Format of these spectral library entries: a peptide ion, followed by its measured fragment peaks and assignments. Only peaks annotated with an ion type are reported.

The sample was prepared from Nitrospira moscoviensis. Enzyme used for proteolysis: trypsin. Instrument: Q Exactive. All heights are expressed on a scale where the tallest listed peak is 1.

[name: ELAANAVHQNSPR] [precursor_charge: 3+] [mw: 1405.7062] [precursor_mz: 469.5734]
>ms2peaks
102.055	0.144 [a(1)]
110.071	0.579 [imm. H]
112.087	0.201 [imm. R-17]
158.091	0.271 [y(1)-17]
175.118	0.605 [y(1)]
215.138	0.811 [a(2)]
225.121	0.132 [b(2)-18]
243.133	0.140 [b(2)]
255.143	0.114 [y(2)-17]
257.123	0.542 [internal AAN]
272.169	0.176 [y(2)]
285.155	0.134 [internal NAV]
296.159	0.199 [b(3)-18]
328.160	0.169 [internal AANA]
359.199	0.123 [y(3)]
369.683	0.779 [y(6)^2+]
419.219	0.113 [y(7)^2+]
454.734	0.118 [y(8)^2+]
473.244	0.290 [y(4)]
503.241	0.133 [y(9)-17^2+]
511.754	0.220 [y(9)^2+]
547.274	0.176 [y(10)^2+]
582.789	0.190 [y(11)^2+]
601.301	0.520 [y(5)]
738.359	1.000 [y(6)]
837.424	0.303 [y(7)]
908.458	0.110 [y(8)]
Estimated probability: 99%

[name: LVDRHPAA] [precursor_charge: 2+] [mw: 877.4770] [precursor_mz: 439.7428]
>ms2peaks
70.066	1.000 [imm. P]
72.081	0.226 [imm. V]
86.097	0.897 [imm. L/I]
110.071	0.160 [imm. H]
112.087	0.083 [imm. R-17]
141.102	0.184 [internal PA-28]
161.092	0.038 [y(2)]
169.097	0.203 [internal PA]
185.164	0.201 [a(2)]
213.159	0.047 [b(2)]
258.143	0.268 [y(3)]
311.176	0.098 [b(5)^2+]
484.286	0.181 [b(4)]
593.349	0.084 [a(5)]
621.346	0.322 [b(5)]
666.330	0.190 [y(6)]
765.396	0.045 [y(7)]
Estimated probability: 99%

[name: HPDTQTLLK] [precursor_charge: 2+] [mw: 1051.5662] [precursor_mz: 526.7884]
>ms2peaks
74.060	0.041 [imm. T]
84.081	0.236 [imm. K-17]
86.097	0.398 [imm. L/I]
110.071	1.000 [imm. H]
129.102	0.209 [y(1)-18]
130.086	0.117 [y(1)-17]
147.112	0.147 [y(1)]
235.118	0.087 [b(2)]
260.197	0.043 [y(2)]
517.779	0.042 [p-18^2+]
518.281	0.060 [p-17^2+]
662.284	0.039 [b(6)-18]
680.299	0.040 [b(6)]
Estimated probability: 99%